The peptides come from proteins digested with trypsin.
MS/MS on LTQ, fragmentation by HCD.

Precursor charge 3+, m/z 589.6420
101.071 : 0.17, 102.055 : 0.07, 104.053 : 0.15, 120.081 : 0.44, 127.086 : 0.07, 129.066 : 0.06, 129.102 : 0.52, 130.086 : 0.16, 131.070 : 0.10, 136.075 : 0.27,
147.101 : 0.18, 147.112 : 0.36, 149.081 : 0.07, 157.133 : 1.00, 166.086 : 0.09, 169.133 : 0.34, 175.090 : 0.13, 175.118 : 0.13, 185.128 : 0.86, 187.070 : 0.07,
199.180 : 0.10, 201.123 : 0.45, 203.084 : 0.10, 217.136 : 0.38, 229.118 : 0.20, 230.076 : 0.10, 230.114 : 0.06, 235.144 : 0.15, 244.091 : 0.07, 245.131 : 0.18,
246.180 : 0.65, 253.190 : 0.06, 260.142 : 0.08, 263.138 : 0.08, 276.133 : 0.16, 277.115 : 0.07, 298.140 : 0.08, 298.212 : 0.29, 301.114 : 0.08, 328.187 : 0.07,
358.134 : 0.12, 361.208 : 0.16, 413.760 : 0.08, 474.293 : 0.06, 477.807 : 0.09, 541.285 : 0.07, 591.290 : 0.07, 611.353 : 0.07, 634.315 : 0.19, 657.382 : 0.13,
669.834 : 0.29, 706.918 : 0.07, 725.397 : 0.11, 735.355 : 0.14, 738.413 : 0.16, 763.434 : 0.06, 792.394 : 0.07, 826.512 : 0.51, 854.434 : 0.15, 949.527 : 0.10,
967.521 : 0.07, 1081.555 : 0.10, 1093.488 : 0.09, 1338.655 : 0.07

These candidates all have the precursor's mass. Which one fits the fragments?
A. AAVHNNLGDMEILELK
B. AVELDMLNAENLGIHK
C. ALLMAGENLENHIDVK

ALLMAGENLENHIDVK (C). In terms of matched b and y ions, the counts are 1 for A, 1 for B and 16 for C.

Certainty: very strong, 99%
Fragment matches:
101.071  int. AG-CO
102.055  imm. E
104.053  imm. M
129.066  int. AG
129.102  y1-H2O
130.086  y1-NH3
147.112  y1
157.133  a2
175.090  int. MA-CO
185.128  b2
187.070  int. GE
201.123  int. ID-CO
203.084  int. MA
217.136  int. LM-CO
229.118  int. ID
244.091  int. EN
245.131  int. LM
246.180  y2
298.212  b3
301.114  int. GEN
328.187  int. IDV
361.208  y3
474.293  y4
541.285  y9 2+
611.353  y5
634.315  y11 2+
669.834  y12 2+
725.397  y6
735.355  y13 2+
854.434  y7
967.521  y8
1081.555  y9
1338.655  y12